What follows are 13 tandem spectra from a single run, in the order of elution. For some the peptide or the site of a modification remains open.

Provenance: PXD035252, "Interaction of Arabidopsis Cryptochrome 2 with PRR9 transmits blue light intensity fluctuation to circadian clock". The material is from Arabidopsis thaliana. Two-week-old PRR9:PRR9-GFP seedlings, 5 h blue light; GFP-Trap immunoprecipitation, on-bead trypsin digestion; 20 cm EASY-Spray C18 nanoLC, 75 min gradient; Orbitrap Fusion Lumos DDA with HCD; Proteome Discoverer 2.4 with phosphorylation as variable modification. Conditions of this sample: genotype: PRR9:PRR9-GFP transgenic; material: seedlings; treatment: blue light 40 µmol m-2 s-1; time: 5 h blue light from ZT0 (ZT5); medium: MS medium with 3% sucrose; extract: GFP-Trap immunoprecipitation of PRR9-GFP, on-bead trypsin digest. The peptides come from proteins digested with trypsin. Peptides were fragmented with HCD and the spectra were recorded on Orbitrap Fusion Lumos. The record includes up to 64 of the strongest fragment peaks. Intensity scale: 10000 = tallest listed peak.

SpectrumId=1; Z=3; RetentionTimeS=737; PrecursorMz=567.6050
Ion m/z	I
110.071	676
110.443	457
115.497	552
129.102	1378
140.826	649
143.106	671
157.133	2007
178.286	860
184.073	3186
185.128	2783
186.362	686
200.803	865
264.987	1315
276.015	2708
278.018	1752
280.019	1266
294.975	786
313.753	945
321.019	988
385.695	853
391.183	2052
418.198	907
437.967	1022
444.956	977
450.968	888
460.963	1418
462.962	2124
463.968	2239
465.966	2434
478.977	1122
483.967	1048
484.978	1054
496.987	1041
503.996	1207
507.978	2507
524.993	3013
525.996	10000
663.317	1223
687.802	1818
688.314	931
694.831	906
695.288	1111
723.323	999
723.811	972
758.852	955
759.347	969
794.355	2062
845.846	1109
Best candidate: IAAAASDHH[+57.0215]EHIKDE
P(correct): 15%
Other possibilities: IAAAASDHHEH[+57.0215]IKDE - 10%; IAAAASDH[+57.0215]HEHIKDE - 10%
What each peak is (first sequence):
b2 185.13
y14^2 794.36
y3 391.18
a2 157.13
y11^2 687.80
y12^2 723.32
y13^2+i 759.35
y13^2 758.85
y6^2 385.70
imm(H) 110.07

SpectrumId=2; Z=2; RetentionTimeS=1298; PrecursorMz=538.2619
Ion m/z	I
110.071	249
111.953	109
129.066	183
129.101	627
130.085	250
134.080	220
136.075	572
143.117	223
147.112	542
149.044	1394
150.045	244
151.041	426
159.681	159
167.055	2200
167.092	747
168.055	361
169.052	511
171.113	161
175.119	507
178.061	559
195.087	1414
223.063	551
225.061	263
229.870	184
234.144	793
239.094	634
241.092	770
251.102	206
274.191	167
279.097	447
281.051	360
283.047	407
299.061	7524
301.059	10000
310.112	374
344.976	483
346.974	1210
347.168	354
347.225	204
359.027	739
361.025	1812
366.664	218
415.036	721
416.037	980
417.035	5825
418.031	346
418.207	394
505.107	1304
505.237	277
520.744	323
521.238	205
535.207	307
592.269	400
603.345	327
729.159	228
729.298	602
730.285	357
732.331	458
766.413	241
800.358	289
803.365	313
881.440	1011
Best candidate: GHDYGQALSK
P(correct): 80%
Other possibilities: none
What each peak is:
b2 195.09
y8 881.44
y2 234.14
a2 167.09
y1-18 129.10
b7 729.30
imm(Y) 136.08
y1 147.11
b3 310.11
y6 603.35
y1-17 130.09
imm(H) 110.07
y7 766.41
y3 347.23

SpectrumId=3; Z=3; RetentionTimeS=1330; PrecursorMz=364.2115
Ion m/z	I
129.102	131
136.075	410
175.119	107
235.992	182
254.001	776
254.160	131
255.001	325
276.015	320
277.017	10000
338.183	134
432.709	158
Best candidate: unassigned

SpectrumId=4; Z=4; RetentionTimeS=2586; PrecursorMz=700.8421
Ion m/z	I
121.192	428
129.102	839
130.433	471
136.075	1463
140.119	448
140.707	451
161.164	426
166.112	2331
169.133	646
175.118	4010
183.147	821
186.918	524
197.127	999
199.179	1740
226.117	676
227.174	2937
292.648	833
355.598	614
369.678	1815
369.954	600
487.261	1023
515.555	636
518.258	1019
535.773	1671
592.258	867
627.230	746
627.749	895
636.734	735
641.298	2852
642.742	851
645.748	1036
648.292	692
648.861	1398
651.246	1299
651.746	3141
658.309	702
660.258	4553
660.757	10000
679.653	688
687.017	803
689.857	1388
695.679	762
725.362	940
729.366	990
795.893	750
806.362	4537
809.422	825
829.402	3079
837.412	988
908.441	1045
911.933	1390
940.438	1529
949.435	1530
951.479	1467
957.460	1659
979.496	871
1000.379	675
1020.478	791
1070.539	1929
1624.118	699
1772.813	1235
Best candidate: [+57.0215]-NRPSEPVAAPLPQNDHAGYGGQPAGSR
P(correct): 30%
Other possibilities: none
What each peak is:
y16^2 806.36
y1 175.12
b5 641.30
b6^2 369.68
y10 949.44
imm(Y) 136.08
b8 908.44
y5 487.26
y8 729.37
b7 837.41
b9 979.50
a7 809.42
y11 1020.48
internal PAG 226.12

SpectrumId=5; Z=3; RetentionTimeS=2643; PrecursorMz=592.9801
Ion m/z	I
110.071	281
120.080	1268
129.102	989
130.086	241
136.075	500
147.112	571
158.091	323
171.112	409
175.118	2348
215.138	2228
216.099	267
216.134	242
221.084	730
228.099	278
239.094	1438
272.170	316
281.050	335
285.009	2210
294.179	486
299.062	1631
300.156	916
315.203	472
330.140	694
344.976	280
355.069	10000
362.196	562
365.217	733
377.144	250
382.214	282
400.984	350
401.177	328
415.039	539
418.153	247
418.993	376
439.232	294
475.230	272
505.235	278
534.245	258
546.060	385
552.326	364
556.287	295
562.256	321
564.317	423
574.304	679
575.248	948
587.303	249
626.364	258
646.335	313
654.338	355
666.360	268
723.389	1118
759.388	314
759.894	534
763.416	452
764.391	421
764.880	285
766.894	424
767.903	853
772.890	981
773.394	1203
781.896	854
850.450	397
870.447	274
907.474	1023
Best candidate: RPAGGLNGFGSHRPASPV
P(correct): 99%
Other possibilities: none
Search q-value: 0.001
What each peak is:
y2 215.14
imm(F) 120.08
b16-17^2 773.39
b8 723.39
y9 907.47
b16-18^2 772.89
b16^2 781.90
b8^2 362.20
y7 763.42
y8 850.45
b6 552.33
b13^2 654.34
y11^2 556.29
b4 382.21
imm(H) 110.07
b9 870.45
b7 666.36
y6 626.36
p-17^3 587.30

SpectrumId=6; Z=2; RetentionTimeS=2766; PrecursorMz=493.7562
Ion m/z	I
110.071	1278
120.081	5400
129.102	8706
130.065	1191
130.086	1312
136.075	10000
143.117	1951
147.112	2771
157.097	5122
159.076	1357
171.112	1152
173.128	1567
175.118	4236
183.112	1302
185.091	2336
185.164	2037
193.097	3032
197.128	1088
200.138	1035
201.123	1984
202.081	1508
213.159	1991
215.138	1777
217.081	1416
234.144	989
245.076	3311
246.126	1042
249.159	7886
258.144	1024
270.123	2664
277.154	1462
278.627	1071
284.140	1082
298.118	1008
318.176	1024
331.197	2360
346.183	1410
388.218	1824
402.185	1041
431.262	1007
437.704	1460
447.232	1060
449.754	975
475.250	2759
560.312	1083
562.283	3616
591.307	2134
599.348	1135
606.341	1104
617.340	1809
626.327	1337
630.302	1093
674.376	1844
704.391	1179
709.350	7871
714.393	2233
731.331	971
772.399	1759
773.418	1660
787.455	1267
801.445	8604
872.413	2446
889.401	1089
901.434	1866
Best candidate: LYFSSGPSK as its M+1 isotope
P(correct): 99%
Other possibilities: none
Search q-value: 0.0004
What each peak is:
imm(Y) 136.08
y1-18 129.10
a2 249.16
y7 709.35
imm(F) 120.08
y6 562.28
y1 147.11
y5 475.25
y8 872.41
y3 331.20
y4 388.22
b2 277.15
y1-17 130.09
y2 234.14

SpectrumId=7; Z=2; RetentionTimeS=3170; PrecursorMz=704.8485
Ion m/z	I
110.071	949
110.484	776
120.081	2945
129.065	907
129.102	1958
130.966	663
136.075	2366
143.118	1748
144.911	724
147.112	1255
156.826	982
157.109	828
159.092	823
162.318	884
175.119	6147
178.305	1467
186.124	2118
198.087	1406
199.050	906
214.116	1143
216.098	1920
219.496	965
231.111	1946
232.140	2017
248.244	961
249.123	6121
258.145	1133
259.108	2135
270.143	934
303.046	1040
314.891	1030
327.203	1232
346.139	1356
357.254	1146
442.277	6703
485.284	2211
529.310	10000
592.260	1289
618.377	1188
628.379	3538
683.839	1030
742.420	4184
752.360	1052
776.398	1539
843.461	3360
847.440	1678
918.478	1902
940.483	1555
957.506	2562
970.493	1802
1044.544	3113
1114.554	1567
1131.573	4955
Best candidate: EFSSNTNVSPLGR as its M+1 isotope
P(correct): 99%
Other possibilities: none
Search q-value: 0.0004
What each peak is:
y5 529.31
y4 442.28
y1 175.12
a2 249.12
y11 1131.57
y7 742.42
y6 628.38
y8 843.46
y10 1044.54
imm(F) 120.08
y9 957.51
b2-18 259.11
internal NV-28 186.12
y2 232.14
internal NT 216.10
y11-17 1114.55
y9-17 940.48
internal NT-18 198.09
b3-18 346.14
internal NV 214.12
y1-18 157.11

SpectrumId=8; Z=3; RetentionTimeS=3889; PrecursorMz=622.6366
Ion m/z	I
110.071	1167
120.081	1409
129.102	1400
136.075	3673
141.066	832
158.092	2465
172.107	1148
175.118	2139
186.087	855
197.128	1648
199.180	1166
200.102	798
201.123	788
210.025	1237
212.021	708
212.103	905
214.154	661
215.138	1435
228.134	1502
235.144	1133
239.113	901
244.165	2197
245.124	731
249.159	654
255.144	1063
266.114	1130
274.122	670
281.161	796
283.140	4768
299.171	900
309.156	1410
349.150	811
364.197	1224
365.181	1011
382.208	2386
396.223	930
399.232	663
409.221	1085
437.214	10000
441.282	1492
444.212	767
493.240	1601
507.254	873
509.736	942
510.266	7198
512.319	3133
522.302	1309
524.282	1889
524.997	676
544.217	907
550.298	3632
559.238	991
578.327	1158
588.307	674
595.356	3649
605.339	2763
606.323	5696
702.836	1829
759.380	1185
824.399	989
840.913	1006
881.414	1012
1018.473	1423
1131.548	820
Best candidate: NAYIC[+57.0215]LIH[+57.0215]YGDGEKR
P(correct): 45%
Other possibilities: NAYIC[+57.0215]LIHYGDGE[+57.0215]KR - 15%; NAYIC[+57.0215]LIHYGD[+57.0215]GEKR - 10%
What each peak is (first sequence):
imm(Y) 136.08
a2 158.09
y1 175.12
y11^2 702.84
y8 1018.47
y12^2 759.38
imm(H) 110.07
y13^2 840.91
y7 824.40
y8^2 509.74
b2 186.09
y9 1131.55
b3 349.15

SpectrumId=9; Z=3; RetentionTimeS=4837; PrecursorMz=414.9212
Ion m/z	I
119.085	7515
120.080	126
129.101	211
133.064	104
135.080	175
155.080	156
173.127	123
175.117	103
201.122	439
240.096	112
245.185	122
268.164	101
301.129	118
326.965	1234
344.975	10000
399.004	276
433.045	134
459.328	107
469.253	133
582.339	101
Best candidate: DIEQALIALKK as its M+1 isotope
P(correct): 55%
Other possibilities: none
What each peak is:
a2 201.12
y1-18 129.10
y4 459.33

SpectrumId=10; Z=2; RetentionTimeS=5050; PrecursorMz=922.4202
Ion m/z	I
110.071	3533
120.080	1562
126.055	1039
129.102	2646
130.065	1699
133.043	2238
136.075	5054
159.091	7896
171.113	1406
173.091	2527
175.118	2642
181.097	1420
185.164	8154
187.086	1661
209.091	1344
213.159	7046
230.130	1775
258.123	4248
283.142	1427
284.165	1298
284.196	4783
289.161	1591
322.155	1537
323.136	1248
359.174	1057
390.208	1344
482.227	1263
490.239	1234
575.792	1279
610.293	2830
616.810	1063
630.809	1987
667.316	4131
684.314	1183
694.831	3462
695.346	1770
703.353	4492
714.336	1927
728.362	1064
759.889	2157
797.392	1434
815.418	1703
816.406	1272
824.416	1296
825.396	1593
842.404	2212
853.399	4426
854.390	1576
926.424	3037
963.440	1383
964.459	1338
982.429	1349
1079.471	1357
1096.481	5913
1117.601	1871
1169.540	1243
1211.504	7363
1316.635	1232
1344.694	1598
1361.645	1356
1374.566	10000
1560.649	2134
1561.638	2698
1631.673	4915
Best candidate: no confident match

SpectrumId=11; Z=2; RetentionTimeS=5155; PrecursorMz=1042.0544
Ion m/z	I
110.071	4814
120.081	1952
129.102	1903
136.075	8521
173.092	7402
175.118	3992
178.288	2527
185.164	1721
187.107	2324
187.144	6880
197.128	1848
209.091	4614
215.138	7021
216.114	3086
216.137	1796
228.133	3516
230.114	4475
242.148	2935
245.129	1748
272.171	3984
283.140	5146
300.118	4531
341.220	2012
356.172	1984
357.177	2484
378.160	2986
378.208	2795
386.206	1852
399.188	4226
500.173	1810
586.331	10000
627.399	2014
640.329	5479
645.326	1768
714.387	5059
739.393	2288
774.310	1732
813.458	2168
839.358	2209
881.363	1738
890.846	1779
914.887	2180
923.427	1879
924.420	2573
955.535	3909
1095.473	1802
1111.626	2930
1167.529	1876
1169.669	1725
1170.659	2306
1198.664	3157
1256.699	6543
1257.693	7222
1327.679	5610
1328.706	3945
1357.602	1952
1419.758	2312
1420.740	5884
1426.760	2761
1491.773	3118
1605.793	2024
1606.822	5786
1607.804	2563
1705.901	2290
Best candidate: TIYVDAYSTIQEAIKNPR as its M+1 isotope
P(correct): 90%
Other possibilities: none
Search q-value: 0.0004
What each peak is:
imm(Y) 136.08
y11+i 1257.69
b2 215.14
a2 187.14
y11 1256.70
y1 175.12
y2 272.17
y8 955.54
b3 378.21
y12 1419.76
y14 1605.79
y5 627.40
b2-18 197.13
b6-18 645.33
y10 1169.67

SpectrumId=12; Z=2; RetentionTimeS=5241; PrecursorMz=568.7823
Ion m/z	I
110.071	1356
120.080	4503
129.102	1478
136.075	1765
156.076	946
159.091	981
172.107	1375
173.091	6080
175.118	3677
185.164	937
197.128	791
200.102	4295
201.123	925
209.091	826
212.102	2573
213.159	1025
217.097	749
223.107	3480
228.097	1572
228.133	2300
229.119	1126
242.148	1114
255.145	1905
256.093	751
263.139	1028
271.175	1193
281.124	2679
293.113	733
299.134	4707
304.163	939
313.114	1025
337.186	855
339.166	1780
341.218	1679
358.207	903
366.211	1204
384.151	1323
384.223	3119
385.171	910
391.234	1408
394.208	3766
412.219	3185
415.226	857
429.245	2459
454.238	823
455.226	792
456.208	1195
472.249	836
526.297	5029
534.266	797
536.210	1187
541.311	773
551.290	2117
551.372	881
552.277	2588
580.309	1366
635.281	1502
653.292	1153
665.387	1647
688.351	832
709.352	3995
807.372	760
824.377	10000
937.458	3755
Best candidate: AQLEDDPIVH
P(correct): 95%
Other possibilities: none
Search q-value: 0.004
What each peak is:
y7 824.38
b2 200.10
y8 937.46
y2 255.15
y6-18^2 339.17
a2 172.11
y5 580.31
imm(H) 110.07
y1 156.08

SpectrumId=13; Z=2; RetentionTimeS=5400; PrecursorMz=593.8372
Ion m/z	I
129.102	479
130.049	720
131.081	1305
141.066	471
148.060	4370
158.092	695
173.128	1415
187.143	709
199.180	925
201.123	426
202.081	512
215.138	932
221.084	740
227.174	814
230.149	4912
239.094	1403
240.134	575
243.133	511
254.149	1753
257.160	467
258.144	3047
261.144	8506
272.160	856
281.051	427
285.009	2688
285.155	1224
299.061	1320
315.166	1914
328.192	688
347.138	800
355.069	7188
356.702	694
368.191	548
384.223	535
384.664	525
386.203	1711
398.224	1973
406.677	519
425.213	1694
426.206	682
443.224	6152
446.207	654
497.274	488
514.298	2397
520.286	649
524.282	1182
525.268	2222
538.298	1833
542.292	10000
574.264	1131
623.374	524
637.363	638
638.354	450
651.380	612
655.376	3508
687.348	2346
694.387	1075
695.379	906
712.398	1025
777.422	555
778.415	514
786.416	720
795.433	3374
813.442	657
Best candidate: [+57.0215]-TVGAGVIGTILE
P(correct): 55%
Other possibilities: none
What each peak is:
b6 542.29
y2 261.14
b5 443.22
a2 230.15
y1 148.06
b7 655.38
b9-18 795.43
b2 258.14
a6 514.30
b3 315.17
internal IGT-18 254.15
b4 386.20
b5-18 425.21
a1 131.08
internal VGAG 285.16
b6-18 524.28
b8-18 694.39
b8 712.40
internal TI 215.14
internal IL-28 199.18
internal IGT 272.16
internal IL 227.17
y1-18 130.05
internal TI-28 187.14
b9 813.44
b7-18 637.36
b2-18 240.13
b4-18 368.19
y2-18 243.13